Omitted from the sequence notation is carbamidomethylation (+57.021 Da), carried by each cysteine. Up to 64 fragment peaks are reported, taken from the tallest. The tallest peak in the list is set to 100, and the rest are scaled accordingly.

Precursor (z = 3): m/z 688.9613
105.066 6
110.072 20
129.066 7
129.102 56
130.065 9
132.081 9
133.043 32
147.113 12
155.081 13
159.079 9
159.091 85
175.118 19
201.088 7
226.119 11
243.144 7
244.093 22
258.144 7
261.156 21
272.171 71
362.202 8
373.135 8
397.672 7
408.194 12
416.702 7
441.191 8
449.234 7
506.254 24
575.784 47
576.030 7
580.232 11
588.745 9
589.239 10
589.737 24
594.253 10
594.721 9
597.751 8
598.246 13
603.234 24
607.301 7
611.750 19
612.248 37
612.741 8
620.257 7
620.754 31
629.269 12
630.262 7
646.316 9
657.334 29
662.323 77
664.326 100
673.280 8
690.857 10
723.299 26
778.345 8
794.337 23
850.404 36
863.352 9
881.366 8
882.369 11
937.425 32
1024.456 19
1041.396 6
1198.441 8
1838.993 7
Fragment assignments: 664.326 = y7; 159.091 = imm(W); 129.102 = y1-H2O; 850.404 = y8; 937.425 = y9; 133.043 = imm(C(cam)); 723.299 = b7; 506.254 = y5; 794.337 = b8; 261.156 = y2; 110.072 = imm(H); 1024.456 = y10; 147.113 = y1; 408.194 = b4; 594.253 = b6; 863.352 = b9-H2O; 646.316 = y7-H2O; 362.202 = y3; 441.191 = b9^2; 881.366 = b9; 1198.441 = b12-NH3; 416.702 = y8-H2O^2; 607.301 = y6; 397.672 = b8^2; 243.144 = y2-H2O; 201.088 = internal EA; 449.234 = y4; 1041.396 = b10
Possible identities:
- AAHQGEEASCSSWGTGSTNK: near certain
Modifications: only the fixed ones | Elemental formula: C82H125N27O34S | Precursor mass error: +0.9 ppm | Share of listed intensity explained: 49% | Cleavages seen: 15 of 19 | Protein: Ubiquitin-like modifier-activating enzyme 6 (UBA6, A0AVT1) | Position in protein: 8-27 | Species: Homo sapiens | Measured neutral mass: 2063.862 Da

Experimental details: Taxonomy: Homo sapiens. Peptide fragmentation: HCD.